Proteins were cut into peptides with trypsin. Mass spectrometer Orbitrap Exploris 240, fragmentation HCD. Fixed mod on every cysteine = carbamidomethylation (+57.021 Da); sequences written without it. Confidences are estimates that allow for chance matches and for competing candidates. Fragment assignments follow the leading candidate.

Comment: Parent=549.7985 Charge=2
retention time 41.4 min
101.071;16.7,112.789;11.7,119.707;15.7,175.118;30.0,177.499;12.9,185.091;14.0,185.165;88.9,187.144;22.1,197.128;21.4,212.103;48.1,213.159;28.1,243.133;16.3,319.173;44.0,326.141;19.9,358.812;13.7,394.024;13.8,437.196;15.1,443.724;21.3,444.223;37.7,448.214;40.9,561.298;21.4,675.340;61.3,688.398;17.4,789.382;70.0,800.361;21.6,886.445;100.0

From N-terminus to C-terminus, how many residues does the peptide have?
Residues: 10.

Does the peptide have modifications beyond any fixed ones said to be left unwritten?
Negative.

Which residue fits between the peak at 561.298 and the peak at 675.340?
Difference 114.042, in line with asparagine (N) (residue mass 114.043).

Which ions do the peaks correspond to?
[(175.118, "y1"), (319.173, "y3"), (448.214, "y4"), (561.298, "y5"), (675.340, "y6"), (789.382, "y7"), (443.724, "y8^2"), (213.159, "b2"), (185.165, "a2"), (197.128, "int(VP)"), (212.103, "int(PN)"), (243.133, "int(LE)")]

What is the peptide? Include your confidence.
1. LVPNNLESGR - very strong

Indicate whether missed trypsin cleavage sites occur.
There are none.

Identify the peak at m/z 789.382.
The peak at m/z 789.382 is assigned to y7, which represents the last 7 residues (NNLESGR), charge 1+.